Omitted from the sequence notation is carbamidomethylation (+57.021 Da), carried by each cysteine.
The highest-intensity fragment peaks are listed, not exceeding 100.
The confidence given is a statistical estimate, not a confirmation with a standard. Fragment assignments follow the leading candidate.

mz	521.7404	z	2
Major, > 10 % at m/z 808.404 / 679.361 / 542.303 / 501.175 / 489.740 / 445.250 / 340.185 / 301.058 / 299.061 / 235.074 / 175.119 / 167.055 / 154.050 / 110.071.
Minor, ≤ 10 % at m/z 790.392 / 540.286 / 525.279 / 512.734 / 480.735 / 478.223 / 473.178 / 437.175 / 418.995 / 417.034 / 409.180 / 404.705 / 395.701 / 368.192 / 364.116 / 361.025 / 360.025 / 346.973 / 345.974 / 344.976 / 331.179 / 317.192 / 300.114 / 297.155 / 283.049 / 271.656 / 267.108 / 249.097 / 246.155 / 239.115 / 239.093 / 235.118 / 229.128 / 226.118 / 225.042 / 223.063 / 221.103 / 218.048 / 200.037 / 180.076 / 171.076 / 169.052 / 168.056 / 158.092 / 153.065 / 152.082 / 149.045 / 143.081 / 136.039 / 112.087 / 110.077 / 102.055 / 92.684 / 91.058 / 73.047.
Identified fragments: imm(E) 102.055 | imm(H) 110.071 | imm(R-NH3) 112.087 | internal AA 143.081 | y1-NH3 158.092 | b2-CH4SO 171.076 | y1 175.119 | internal PGA 226.118 | y2-NH3 229.128 | b2 235.074 | internal HP 235.118 | internal EH-CO 239.115 | y2 246.155 | internal EH-H2O 249.097 | internal EH 267.108 | y6++ 271.656 | internal PGAA 297.155 | y3 317.192 | y7++ 340.185 | b3 364.116 | internal PGAAA 368.192 | y8-H2O++ 395.701 | y8++ 404.705 | b4-CH4SO 437.175 | y5 445.250 | a4 473.178 | y9++ 478.223 | parent-CH4SO++ 489.740 | b4 501.175 | parent-H2O++ 512.734 | y6-NH3 525.279 | y6 542.303 | y7 679.361 | y8-H2O 790.392 | y8 808.404
Top hit: SM(+15.99)EHPGAAAR
Estimated probability: 99%
Close rivals: none found
Modified residues: oxidation on M2
Formula: C41H67N15O15S
Calculated mass: 1041.4662 Da
Precursor neutral mass: 1041.466 Da
Order not fixed by the main ion series: G6-A7

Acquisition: Recorded for this sample: method: data-dependent acquisition. The peptides result from digestion with trypsin. How were the ions fragmented? By HCD.